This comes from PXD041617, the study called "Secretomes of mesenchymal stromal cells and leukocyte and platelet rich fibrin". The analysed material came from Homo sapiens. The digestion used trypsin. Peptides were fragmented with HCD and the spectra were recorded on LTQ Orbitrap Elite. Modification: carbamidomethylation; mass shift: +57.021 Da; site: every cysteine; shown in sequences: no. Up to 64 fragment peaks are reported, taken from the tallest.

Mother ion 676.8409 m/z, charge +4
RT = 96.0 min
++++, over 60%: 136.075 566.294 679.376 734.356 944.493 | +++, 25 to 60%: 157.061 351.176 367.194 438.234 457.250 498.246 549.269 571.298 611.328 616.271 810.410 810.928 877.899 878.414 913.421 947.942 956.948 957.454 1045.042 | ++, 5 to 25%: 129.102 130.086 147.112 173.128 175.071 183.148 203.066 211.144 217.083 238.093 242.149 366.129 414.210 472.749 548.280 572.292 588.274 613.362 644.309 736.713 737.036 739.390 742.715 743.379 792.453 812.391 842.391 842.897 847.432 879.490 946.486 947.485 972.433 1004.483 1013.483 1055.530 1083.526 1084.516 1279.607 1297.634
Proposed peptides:
- SDYIHPVCLPDRETAASLLQAGYK (confidence 99%)
Mods: only the fixed ones; Mass error: +0.7 ppm; Backbone bonds with an ion: 16 of 23; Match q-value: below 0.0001; Protein match: Prothrombin (F2, P00734); Protein positions: 475-498; Specificity: one end was not made by the enzyme
Fragment matches: y1 147.112 | y3 367.194 | y4 438.234 | y5 566.294 | y6 679.376 | y7 792.453 | y8 879.490 | y15++ 810.410 | y19++ 1045.042 | y20+++ 742.715 | b2 203.066 | b3 366.129 | b5 616.271 | b7 812.391 | b8 972.433 | b14++ 842.391 | b15++ 877.899 | b16++ 913.421 | b17++ 956.948 | b18++ 1013.483 | b23++ 1279.607 | y1-H2O 129.102 | y1-NH3 130.086 | y5-NH3 549.269 | b17-H2O++ 947.942 | b18-H2O++ 1004.483 | a2 175.071 | a5 588.274 | int LP-CO 183.148 | int LP 211.144 | int LQ 242.149 | int YIH 414.210 | Y immonium 136.075 | b14++ iso1 842.897 | b17++ iso1 957.454